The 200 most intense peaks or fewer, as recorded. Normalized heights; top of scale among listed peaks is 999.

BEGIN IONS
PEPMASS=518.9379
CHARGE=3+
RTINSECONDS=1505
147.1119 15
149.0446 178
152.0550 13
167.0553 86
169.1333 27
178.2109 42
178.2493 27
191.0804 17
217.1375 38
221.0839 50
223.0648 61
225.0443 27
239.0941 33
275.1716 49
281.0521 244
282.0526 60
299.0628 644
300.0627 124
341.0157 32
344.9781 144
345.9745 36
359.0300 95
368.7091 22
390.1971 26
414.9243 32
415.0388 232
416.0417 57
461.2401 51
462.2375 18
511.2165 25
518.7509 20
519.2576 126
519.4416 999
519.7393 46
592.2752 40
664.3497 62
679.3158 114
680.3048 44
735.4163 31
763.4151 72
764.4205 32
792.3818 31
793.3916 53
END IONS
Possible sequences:
1. LTHTGPGVLSMAN[Deamidated]AGK | 0.98
Chemical formula: C66H111N19O22S
Bonds covered: 8 of 15
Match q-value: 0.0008
Fragment annotation: 679.3158 (y7) | 763.4151 (b8) | 664.3497 (b7) | 461.2401 (y5) | 275.1716 (y3) | 592.2752 (y6) | 764.4205 (b8 M+1) | 792.3818 (y8) | 735.4163 (a8) | 390.1971 (y4) | 147.1119 (y1)

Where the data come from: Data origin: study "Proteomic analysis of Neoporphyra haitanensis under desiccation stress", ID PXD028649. Sample: Pyropia haitanensis. Experimental condition: material: thalli; treatment: desiccation to 5% relative water content. The proteins underwent trypsin digestion. Note that the data were acquired on Orbitrap Fusion Lumos with HCD fragmentation.